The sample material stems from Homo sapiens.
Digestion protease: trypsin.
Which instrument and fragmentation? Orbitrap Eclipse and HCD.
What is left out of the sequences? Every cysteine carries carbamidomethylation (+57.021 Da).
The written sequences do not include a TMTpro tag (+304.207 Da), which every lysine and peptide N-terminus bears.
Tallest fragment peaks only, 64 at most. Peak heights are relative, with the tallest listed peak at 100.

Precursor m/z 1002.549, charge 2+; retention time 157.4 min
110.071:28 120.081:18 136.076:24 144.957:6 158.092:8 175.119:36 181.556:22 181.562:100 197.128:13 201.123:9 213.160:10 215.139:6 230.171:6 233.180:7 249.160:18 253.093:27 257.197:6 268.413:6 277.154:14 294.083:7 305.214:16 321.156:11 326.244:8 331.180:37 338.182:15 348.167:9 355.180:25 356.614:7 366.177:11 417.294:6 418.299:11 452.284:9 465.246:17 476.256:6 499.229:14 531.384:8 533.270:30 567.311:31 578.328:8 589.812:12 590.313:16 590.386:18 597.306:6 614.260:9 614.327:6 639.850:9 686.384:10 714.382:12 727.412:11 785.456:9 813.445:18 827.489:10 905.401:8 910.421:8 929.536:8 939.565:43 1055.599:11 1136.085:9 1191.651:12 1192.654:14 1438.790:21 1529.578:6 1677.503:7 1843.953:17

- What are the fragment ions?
  - 175.119: y1 +R
- 338.182: y2 +Y
- 614.327: y4 +YL
- 727.412: y5 +L
- 939.565: y7 +LV
- 1191.651: y9 +HD
- 452.284: b1 +F
- 567.311: b2 +D
- 714.382: b3 +F
- 813.445: b4 +V
- 533.270: b6++ +HD
- 589.812: b7++ +L
- 158.092: y1-NH3
- 321.156: y2-NH3
- 597.306: y4-NH3
- 686.384: a3
- 785.456: a4
- 326.244: LVL internal
- 366.177: HDL internal
- 465.246: VHDL internal
- 499.229: DFVH internal
- 110.071: imm. H
- 120.081: imm. F
- 136.076: imm. Y
- 305.214: whole tag
- 590.313: b7++ iso1
- 1192.654: y9 iso1

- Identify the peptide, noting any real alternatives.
  FDFVHDLVLYLYR
Estimated probability: 0.99

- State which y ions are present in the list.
  y1, y2, y4, y5, y7 and y9.

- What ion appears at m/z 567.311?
  The peak at m/z 567.311 comes from b2, that is, the first 2 residues (FD), charge 1+.